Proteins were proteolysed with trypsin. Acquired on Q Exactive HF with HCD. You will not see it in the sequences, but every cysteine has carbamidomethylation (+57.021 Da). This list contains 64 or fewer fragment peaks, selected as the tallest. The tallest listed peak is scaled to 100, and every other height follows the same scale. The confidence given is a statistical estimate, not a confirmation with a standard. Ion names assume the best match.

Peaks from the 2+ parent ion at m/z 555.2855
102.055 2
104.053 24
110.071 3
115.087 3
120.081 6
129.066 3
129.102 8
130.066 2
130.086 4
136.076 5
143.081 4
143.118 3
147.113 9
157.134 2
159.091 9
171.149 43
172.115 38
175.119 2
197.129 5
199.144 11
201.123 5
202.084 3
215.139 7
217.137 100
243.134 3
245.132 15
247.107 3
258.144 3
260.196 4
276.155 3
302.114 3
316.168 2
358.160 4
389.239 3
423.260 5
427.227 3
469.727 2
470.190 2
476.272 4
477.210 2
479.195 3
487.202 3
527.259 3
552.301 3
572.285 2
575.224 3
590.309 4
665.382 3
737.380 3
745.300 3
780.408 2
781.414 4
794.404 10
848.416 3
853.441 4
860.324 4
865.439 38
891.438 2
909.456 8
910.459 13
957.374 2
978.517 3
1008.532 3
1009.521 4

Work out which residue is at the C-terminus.
It is lysine (K).

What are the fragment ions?
y1 +K at 147.113; y2 +E at 276.155; y3 +I at 389.239; y4 +S at 476.272; y5 +N at 590.309; y6 +F at 737.380; y7 +G at 794.404; y8 +A at 865.439; y9 +I at 978.517; b2 +MI at 245.132; b3 +A at 316.168; y1-H2O at 129.102; y1-NH3 at 130.086; y2-H2O at 258.144; y8-NH3 at 848.416; a2 at 217.137; AG internal at 129.066; SI internal at 201.123; NS internal at 202.084; IE-CO internal at 215.139; IE internal at 243.134; imm. E at 102.055; imm. M at 104.053; imm. F at 120.081

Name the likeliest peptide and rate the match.
MIAGFNSIEK
Probability correct: 99%
Other contenders: none

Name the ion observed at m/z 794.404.
The ion y7 accounts for m/z 794.404: the last 7 residues (GFNSIEK), charge 1+.

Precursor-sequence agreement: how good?
-2.0 ppm, based on a calculated m/z of 555.2866.